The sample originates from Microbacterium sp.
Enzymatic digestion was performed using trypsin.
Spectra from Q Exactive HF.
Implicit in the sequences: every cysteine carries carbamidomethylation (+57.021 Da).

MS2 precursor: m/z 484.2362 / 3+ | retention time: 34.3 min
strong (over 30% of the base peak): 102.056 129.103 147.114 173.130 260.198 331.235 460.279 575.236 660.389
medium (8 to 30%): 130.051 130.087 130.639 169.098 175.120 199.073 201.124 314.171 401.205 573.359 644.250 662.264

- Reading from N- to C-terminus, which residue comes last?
  Lysine, i.e. K.

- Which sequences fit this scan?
  KSEDDSESIEALK
Reliability: 0.99

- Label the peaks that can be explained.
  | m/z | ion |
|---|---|
| 102.06 | immonium E |
| 129.10 | y1-H2O |
| 130.09 | y1-NH3 |
| 147.11 | y1 |
| 173.13 | int SI-CO |
| 201.12 | int SI |
| 260.20 | y2 |
| 314.17 | int IEA |
| 331.24 | y3 |
| 401.21 | int SIEA |
| 460.28 | y4 |
| 573.36 | y5 |
| 575.24 | b5 |
| 644.25 | b6-H2O |
| 660.39 | y6 |
| 662.26 | b6 |

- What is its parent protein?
  dUTPase (MLI01_19680, A0A4Y4BB40, Microbacterium maritypicum), residues 38 to 50; number of other genes with the same peptide: 1.

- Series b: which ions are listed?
  b5 and b6.

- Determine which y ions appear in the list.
  y1, y2, y3, y4, y5 and y6.

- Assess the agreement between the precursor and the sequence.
  The computed m/z is 484.2351; the error is therefore +2.3 ppm.